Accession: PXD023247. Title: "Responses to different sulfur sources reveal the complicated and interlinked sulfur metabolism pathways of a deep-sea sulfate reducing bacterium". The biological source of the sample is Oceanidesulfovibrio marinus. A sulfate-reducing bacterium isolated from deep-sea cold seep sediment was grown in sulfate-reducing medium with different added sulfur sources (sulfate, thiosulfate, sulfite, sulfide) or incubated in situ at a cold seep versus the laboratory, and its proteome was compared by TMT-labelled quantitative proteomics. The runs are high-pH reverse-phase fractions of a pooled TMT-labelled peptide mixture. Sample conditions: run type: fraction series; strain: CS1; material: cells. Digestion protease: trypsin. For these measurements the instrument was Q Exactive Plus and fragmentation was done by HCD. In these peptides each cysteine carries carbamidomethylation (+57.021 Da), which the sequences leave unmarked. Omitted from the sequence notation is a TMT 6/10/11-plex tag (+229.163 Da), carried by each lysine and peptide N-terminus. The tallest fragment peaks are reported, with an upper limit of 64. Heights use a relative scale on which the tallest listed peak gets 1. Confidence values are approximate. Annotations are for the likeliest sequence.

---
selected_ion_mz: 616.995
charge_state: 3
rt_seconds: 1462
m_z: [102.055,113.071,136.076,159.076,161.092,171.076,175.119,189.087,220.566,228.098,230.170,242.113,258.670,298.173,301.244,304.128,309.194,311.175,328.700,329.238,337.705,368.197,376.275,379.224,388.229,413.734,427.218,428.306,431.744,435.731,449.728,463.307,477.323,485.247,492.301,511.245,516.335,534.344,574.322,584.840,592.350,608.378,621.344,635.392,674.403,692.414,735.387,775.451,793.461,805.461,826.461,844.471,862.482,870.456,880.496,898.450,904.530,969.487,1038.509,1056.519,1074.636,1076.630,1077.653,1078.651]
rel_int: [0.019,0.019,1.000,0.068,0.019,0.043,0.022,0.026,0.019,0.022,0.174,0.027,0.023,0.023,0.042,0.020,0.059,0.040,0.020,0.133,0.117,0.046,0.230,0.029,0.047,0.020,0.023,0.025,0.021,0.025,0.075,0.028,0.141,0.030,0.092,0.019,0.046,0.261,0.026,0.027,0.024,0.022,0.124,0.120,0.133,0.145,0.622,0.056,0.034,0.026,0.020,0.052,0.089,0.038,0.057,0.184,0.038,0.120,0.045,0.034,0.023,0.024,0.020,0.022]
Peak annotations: y1 376.275; y2 477.323; y3 534.344; y4 635.392; y5 692.414; y6 793.461; y7 880.496; b1 329.238; b2 492.301; b3 621.344; b4 735.387; b5 898.450; b6 969.487; b7 1056.519; y3-H2O 516.335; y3-H2O(2+) 258.670; y4-H2O(2+) 309.194; y5-H2O 674.403; y5-H2O(2+) 337.705; y6-H2O 775.451; y6-H2O(2+) 388.229; y7-H2O 862.482; y7-H2O(2+) 431.744; b7-H2O 1038.509; a1 301.244; a5 870.456; int(AS) 159.076; int(ST-CO) 161.092; int(ST-H2O) 171.076; int(ST) 189.087; immonium E 102.055; immonium Y 136.076; cleaved tag 230.170
Possible identities: {"VYENYASTGTGTK": "99%"}
Modifications: only the fixed ones
Calculated mass: 1847.9671 Da
Bonds covered: 12 of 12
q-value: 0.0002
Taxon: Oceanidesulfovibrio marinus
Neutral mass: 1847.963 Da
Order taken from the database: none